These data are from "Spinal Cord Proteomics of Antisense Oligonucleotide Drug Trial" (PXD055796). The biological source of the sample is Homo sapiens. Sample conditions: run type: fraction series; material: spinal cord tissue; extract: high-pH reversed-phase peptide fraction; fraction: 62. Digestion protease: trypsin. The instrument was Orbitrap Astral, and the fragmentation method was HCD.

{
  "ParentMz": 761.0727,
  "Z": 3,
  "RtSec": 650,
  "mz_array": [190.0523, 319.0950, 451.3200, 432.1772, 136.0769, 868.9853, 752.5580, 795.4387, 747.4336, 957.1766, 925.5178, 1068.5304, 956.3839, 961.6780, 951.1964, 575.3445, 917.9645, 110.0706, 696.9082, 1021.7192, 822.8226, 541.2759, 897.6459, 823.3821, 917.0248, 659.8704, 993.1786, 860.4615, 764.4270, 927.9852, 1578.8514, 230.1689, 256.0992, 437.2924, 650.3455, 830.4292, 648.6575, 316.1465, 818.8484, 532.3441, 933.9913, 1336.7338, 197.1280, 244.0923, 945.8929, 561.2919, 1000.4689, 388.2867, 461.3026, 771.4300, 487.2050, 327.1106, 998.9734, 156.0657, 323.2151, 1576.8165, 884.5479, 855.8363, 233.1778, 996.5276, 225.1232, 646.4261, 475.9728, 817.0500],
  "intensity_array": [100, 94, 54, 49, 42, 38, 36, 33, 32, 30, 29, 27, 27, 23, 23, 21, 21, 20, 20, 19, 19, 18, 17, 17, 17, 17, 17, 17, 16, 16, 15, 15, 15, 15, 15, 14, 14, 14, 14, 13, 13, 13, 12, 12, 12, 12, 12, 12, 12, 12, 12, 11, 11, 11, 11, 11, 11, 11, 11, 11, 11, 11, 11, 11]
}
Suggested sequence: [Acetyl]-M[Oxidation]ELIQDTSRPPLEYVK[TMTpro] [confident]
Mods: acetylation on the N-terminus, oxidation on M1 and a TMTpro tag on K16; Chemical formula: C95[13C]7H166N22[15N]2O32S; Theoretical neutral mass: 2280.1996 Da; Matched intensity: 39%; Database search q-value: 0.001; Measured neutral mass: 2280.196 Da; Order taken from the database: Q5-D6, S8-R9, P10-V15
Peak annotations: b1 = 190.0523; b2 = 319.0950; y1 = 451.3200; b3 = 432.1772; Imm-Y = 136.0769; y12²⁺ = 868.9853; y10²⁺ = 747.4336; y13²⁺ = 925.5178; b9-CH4SO = 1068.5304; y7²⁺ = 575.3445; y9²⁺ = 696.9082; y12-NH3²⁺ = 860.4615